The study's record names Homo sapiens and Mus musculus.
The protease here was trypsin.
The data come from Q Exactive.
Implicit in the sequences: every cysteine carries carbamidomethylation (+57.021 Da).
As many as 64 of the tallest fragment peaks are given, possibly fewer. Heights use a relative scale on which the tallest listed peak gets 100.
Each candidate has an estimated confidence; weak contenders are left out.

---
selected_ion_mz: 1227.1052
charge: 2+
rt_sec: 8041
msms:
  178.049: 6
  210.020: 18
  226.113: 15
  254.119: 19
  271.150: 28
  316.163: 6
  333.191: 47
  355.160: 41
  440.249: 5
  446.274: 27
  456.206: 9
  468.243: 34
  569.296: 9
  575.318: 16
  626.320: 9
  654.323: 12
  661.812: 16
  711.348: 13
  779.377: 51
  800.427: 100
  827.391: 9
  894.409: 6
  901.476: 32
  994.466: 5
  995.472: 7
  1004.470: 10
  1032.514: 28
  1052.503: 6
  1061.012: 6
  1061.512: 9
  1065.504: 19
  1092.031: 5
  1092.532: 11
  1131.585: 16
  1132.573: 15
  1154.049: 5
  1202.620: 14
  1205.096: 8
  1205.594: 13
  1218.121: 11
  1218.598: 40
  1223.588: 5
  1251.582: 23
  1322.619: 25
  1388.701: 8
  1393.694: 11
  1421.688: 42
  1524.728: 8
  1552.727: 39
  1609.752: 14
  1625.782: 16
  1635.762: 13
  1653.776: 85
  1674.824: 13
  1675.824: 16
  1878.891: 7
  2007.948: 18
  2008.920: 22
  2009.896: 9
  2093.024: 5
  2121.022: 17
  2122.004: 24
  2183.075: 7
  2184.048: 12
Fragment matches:
* 271.150 = b2
* 316.163 = y2-NH3
* 333.191 = y2
* 355.160 = PQE internal
* 446.274 = y3
* 456.206 = TPQE internal
* 468.243 = PQEL internal
* 575.318 = y4
* 654.323 = PQELW internal
* 661.812 = b13^2
* 711.348 = b14^2
* 779.377 = b8
* 800.427 = y6
* 827.391 = b16^2
* 901.476 = y7
* 994.466 = b10
* 995.472 = b10 isotope
* 1004.470 = b19^2
* 1032.514 = y8
* 1052.503 = b20-NH3^2
* 1061.012 = b20^2
* 1061.512 = b20^2 isotope
* 1065.504 = b11
* 1092.031 = y20^2
* 1092.532 = y20^2 isotope
* 1131.585 = y9
* 1154.049 = b21^2
* 1202.620 = y10
* 1218.598 = parent-NH3^2
* 1223.588 = a12
* 1251.582 = b12
* 1322.619 = b13
* 1388.701 = y11
* 1393.694 = a14
* 1421.688 = b14
* 1524.728 = a15
* 1552.727 = b15
* 1625.782 = a16
* 1635.762 = b16-H2O
* 1653.776 = b16
* 1674.824 = y14
* 1675.824 = y14 isotope
* 1878.891 = b18
* 2093.024 = a20
* 2121.022 = b20
Best hit: NRPPGAADNTAWAVMTPQELWK
Conf.: 99%
Modified residues: none
Theoretical neutral mass: 2452.1958 Da
Error: +0.0 ppm
Matched intensity: 80%
Backbone bonds with an ion: 13 of 21
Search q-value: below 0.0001
Neutral mass: 2452.196 Da
Residues whose order the peaks leave open: N1-R2, P3-D8, N9-T10, P17-Q18